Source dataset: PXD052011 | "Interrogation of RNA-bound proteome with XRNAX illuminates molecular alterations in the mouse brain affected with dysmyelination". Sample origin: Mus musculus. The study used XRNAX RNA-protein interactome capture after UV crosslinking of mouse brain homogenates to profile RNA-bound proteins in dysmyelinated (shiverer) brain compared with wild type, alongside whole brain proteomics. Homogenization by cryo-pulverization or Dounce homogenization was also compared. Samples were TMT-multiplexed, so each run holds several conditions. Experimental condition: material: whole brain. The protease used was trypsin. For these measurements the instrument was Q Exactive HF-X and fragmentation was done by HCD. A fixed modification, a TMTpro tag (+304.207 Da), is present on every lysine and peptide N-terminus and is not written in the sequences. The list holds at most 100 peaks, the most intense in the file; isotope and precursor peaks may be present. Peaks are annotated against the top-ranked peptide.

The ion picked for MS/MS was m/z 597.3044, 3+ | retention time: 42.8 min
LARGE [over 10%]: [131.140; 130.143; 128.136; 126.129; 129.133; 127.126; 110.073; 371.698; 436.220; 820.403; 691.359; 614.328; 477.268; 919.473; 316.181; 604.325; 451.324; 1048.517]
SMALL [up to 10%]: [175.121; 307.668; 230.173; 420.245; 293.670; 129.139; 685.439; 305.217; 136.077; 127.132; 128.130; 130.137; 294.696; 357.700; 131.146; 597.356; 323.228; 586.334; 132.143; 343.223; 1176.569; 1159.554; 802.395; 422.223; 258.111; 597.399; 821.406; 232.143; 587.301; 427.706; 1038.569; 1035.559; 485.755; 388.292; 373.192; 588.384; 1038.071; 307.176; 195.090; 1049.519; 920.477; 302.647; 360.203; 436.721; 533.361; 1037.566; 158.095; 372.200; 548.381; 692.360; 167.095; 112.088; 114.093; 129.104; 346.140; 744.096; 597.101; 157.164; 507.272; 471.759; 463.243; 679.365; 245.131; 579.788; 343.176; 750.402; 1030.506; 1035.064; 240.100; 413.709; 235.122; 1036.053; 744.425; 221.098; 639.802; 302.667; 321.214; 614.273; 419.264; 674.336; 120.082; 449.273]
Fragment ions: 131.14 -> reporter; 130.14 -> reporter; 128.14 -> reporter; 126.13 -> reporter; 129.13 -> reporter; 127.13 -> reporter; 110.07 -> Imm-H; 371.70 -> b4^2; 436.22 -> b5^2; 820.40 -> y7; 691.36 -> y6; 614.33 -> b3; 477.27 -> b2; 919.47 -> y8; 604.33 -> y5; 1048.52 -> y9; 175.12 -> y1; 307.67 -> b3^2; 420.25 -> b1; 129.14 -> reporter; 305.22 -> intact tag; 127.13 -> reporter; 128.13 -> reporter; 130.14 -> reporter; 131.15 -> reporter; 586.33 -> a3; 132.14 -> reporter; 1176.57 -> y10; 1159.55 -> y10-17; 802.40 -> y7-18; 258.11 -> internal-QE; 821.41 -> y7 iso1; 232.14 -> y2; 587.30 -> y5-17; 427.71 -> b5-17^2; 485.76 -> b6^2; 373.19 -> internal-PFQ; 195.09 -> internal-GH; 1049.52 -> y9 iso1; 920.48 -> y8 iso1; 360.20 -> y3; 436.72 -> b5^2 iso1; 158.10 -> y1-17; 372.20 -> b4^2 iso1; 692.36 -> y6 iso1; 167.10 -> internal-GH-28; 112.09 -> Imm-R-17; 507.27 -> y4; 245.13 -> internal-PF; 579.79 -> y10-18^2; 343.18 -> y3-17; 1030.51 -> y9-18; 240.10 -> internal-QE-18; 302.67 -> y5^2; 674.34 -> y6-17; 120.08 -> Imm-F; 449.27 -> a2
Proposed sequence: N(deam)GHQEVESPFQGR, probability 99%
Mods: deamidation on N1
Chemical formula: C70[13C]7H117N21[15N]2O26
Calculated mass: 1788.8716 Da
Share of listed intensity explained: 84%
Bonds covered: 12 of 12
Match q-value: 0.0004
Organism: Mus musculus
Measured neutral mass: 1788.891 Da